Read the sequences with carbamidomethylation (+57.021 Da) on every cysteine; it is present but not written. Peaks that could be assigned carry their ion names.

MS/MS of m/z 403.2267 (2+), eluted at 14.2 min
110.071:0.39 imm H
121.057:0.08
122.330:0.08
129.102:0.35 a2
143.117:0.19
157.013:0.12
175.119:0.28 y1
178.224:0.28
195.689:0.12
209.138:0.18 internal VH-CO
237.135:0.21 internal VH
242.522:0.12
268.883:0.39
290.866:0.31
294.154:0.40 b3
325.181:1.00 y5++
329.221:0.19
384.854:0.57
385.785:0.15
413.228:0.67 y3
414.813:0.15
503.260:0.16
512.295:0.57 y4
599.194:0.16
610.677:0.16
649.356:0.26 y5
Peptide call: GVHVHTR (95%)
Chemical formula: C34H56N14O9 | Explained intensity: 57% | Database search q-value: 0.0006 | Precursor neutral mass: 804.439 Da | Order taken from the database: G1-V2, H5-T6

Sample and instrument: Enzymatic digestion was performed using trypsin. MS2 spectra: HCD, acquired on Orbitrap Fusion Lumos.